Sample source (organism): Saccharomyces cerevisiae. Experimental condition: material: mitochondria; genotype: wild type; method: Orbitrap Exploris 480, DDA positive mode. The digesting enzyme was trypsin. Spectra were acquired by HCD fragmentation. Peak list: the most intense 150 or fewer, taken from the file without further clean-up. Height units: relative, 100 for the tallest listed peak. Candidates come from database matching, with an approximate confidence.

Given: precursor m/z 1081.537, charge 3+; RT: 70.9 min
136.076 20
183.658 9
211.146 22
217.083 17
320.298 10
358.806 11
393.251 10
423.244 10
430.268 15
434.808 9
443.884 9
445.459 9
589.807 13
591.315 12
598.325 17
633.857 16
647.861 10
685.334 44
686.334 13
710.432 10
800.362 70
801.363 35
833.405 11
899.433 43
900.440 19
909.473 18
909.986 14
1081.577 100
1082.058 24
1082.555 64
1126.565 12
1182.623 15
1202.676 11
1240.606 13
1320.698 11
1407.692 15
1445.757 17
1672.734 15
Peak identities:
423.244 → y3 +TFR
685.334 → y5 +FD
800.362 → y6 +N[+0.9840]
899.433 → y7 +V
1126.565 → y9 +NL
1240.606 → y10 +N
211.146 → b2 +LP
598.325 → b11++
647.861 → b12++ +V
1407.692 → y24-H2O++
393.251 → b4-H2O
589.807 → b11-NH3++
217.083 → internal SE
136.076 → imm(Y)
686.334 → y5 isotope
801.363 → y6 isotope
900.440 → y7 isotope
Best match: LPLSLADKENNVIYSSEENNLVN[+0.9840]FDTFR
Est. probability: 90%
Mods: deamidation on N23 | Formula: C143H220N36O50 | Calculated monoisotopic mass: 3241.5779 Da | Matched intensity: 48% | Cleavages seen: 9 of 27 | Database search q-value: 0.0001 | Source protein: Glycerol-3-phosphate dehydrogenase, mitochondrial (GUT2, P32191) | Protein positions: 546-573 | Taxon: Saccharomyces cerevisiae